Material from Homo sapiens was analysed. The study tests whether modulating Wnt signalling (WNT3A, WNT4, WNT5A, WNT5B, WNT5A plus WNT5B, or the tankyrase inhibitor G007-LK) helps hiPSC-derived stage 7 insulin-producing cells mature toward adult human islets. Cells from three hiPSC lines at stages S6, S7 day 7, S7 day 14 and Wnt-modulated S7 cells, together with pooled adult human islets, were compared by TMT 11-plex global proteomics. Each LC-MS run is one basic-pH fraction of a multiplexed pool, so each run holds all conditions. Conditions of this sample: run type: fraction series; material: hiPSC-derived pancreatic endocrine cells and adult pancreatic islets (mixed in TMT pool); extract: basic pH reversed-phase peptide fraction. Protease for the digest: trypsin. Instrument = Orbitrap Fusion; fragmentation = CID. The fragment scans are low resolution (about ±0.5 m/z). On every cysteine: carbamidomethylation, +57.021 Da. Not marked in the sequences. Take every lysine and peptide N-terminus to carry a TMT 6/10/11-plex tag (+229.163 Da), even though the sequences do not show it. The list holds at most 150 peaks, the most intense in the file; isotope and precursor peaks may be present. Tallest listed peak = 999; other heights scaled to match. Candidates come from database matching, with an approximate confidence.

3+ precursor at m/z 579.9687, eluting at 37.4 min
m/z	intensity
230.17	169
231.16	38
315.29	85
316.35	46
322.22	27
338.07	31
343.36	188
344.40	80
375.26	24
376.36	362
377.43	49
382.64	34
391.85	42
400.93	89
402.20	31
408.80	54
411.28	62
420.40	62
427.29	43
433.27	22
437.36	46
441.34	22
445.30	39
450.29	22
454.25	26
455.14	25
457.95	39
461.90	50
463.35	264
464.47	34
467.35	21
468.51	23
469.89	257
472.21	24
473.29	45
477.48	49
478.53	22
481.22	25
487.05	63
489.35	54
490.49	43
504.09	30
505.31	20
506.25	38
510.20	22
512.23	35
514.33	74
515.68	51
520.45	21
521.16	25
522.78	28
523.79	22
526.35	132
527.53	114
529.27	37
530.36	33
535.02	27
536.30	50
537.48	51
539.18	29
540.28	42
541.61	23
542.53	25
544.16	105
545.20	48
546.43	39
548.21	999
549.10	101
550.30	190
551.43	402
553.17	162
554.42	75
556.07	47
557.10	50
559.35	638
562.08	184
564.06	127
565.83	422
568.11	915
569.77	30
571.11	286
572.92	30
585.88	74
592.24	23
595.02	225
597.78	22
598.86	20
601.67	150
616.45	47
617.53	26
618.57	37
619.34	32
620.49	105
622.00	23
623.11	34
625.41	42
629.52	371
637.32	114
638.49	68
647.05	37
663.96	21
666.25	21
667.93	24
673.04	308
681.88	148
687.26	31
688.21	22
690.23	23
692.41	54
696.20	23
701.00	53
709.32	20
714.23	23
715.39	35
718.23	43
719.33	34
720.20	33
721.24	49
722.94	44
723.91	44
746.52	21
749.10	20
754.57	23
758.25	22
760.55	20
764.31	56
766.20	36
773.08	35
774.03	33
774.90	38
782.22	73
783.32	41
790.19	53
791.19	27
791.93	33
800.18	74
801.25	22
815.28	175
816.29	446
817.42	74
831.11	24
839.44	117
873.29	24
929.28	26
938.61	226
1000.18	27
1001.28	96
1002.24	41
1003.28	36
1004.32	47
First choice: SCNTFVYSSSK
How sure: secure
Elemental formula: C70[13C]8H122N16[15N]2O24S
Calculated monoisotopic mass: 1736.8809 Da
Mass error: +1.9 ppm
Protein: Serine/threonine-protein phosphatase 2A 55 kDa regulatory subunit B alpha isoform (PPP2R2A, P63151)
Location: 238-248
Species: Homo sapiens
Specificity: one end was not made by the enzyme
Order not fixed by the main ion series: S1-T4
Fragment ions:
376.36	y1
463.35	y2
550.30	y3
637.32	y4
400.93	y5^2
692.41	b4
839.44	b5
938.61	b6
469.89	b6^2
551.43	b7^2
595.02	b8^2
681.88	b10^2
629.52	b9-H2O^2
673.04	b10-H2O^2
377.43	y1 13C
464.47	y2 13C